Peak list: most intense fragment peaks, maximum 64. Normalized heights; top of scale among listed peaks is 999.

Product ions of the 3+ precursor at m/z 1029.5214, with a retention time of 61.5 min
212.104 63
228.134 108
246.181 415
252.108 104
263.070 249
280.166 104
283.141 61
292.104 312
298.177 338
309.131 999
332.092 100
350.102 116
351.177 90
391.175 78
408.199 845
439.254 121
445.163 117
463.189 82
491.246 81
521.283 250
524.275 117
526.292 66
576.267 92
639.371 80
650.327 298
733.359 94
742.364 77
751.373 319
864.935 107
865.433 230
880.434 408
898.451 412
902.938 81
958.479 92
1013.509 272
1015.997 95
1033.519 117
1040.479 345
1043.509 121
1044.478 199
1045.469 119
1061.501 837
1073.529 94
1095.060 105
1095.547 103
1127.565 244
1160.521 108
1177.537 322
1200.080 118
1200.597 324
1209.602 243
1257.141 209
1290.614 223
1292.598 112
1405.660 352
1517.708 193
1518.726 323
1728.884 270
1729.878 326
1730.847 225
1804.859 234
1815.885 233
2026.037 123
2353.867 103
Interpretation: [Carbamidomethyl]-NHVLETFYPISPIIDLHEC[Carbamidomethyl]NIYDVK [medium, 65%]; else NH[Carbamidomethyl]VLETFYPISPIIDLHEC[Carbamidomethyl]NIYDVK [very low, 10%]
These differ only in where the modification sits.
Assignments (first sequence): 246.181 (y2 +VK), 524.275 (y4 +YD), 1040.479 (y8), 1177.537 (y9 +H), 1290.614 (y10 +L), 1405.660 (y11 +D), 1518.726 (y12 +I), 1728.884 (y14 +PI), 864.935 (y14^2), 1815.885 (y15 +S), 2026.037 (y17 +PI), 1013.509 (y17^2), 1095.060 (y18^2 +Y), 309.131 (b2 +[Carbamidomethyl]-NH), 408.199 (b3 +V), 521.283 (b4 +L), 650.327 (b5 +E), 751.373 (b6 +T), 898.451 (b7 +F), 1061.501 (b8 +Y), 1160.521 (y9-17), 292.104 (b2-17), 391.175 (b3-17), 733.359 (b6-18), 880.434 (b7-18), 1043.509 (b8-18), 1044.478 (b8-17), 228.134 (int NI), 280.166 (int PIS-18), 298.177 (int PIS), 439.254 (int PIID), 1729.878 (y14+i)

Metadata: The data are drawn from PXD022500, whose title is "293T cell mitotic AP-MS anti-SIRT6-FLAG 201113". Sample organism: Homo sapiens. Sample details: strain: HEK293T; material: cells; treatment: paclitaxel (mitotic arrest); time: mitosis; medium: DMEM with 10% fetal bovine serum; extract: anti-FLAG immunoprecipitation, in-gel digest. The peptides result from digestion with trypsin. Recorded with HCD fragmentation (instrument: Q Exactive HF).